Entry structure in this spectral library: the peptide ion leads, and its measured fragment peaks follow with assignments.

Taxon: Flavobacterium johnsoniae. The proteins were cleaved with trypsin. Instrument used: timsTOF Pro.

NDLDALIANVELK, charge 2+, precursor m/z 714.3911
201.120 5
214.117 22
231.079 5
243.134 6
245.135 5
260.188 4
282.144 6
295.124 5
300.156 6
313.184 48
315.184 6
327.201 4
343.159 8 b3
345.152 5
357.216 6
380.208 6
384.161 5
389.240 6 y3
397.172 5
413.245 6
426.268 10
429.167 8
456.241 18
458.189 13 b4
510.253 15
513.265 10
526.253 5
527.286 22
527.312 7
538.289 6
555.319 15
581.331 13
602.350 9 y5
609.317 11
614.315 7 a6
617.329 17
618.326 19
626.352 5
627.354 15
638.317 9
640.376 8
641.357 5
642.305 10 b6
673.392 17 y6
688.362 83
739.432 4
740.438 7
767.427 5
786.473 30 y7
801.425 7
801.453 13
802.445 35
809.395 5 b8-NH3
872.486 74
872.526 5
899.556 10 y8
970.598 10 y9
983.521 5
985.488 6
986.521 4
1001.527 100
1085.624 34 y10
1114.615 39
1214.682 12
How sure: almost certain

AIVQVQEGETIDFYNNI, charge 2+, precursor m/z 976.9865
246.143 26 y2
251.139 22
284.193 31 b3
295.138 22
342.170 27
343.161 24 y3-NH3
360.187 20 y3
393.139 48
412.255 40 b4
443.191 19
444.198 27
466.310 28
489.201 29
494.299 26 b5-NH3
506.230 53 y4-NH3
511.321 57 b5
523.250 48 y4
540.203 22
560.237 24
571.817 31
627.259 20
628.291 20
639.384 60 b6
652.319 20
654.297 39
701.251 23
715.853 36
719.300 27
722.298 21
740.326 20
750.312 22
751.398 30 b7-NH3
768.429 100 b7
769.850 38
775.345 23
785.347 45 y6
792.338 21
815.400 26
835.385 24
876.409 23
895.905 22
896.488 22
911.946 30
927.991 23
949.381 20
954.503 58 b9
955.362 30
956.469 20
958.488 21
962.217 30
1002.721 37
1027.528 22
1028.462 37
1051.790 20
1055.533 52 b10
1068.278 28
1070.437 20
1071.608 21
1075.489 27
1130.004 22
1150.624 94 b11-H2O
1168.622 54 b11
1215.055 31
1315.596 30
How sure: almost certain

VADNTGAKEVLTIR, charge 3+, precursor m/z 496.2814
240.136 23
298.149 25
301.101 15
305.120 36
352.231 20
389.243 19 y3
415.257 16
443.158 14
456.325 31
493.807 28 y9 2+
502.331 21 y4
530.227 21
535.219 28
544.835 22
570.255 20
586.324 22
592.340 40 y11-H2O 2+
600.628 7
601.291 14
637.345 16
650.848 22
658.867 98 y12 2+
673.326 15
676.144 17
688.358 14
694.375 100 y13 2+
696.387 25
705.261 15
730.449 69 y6
730.466 24
740.364 18 b8-NH3
788.354 19
789.354 21
815.391 27
840.533 13 y7-H2O
858.546 23 y7
861.542 15
930.588 17
1088.657 21
How sure: almost certain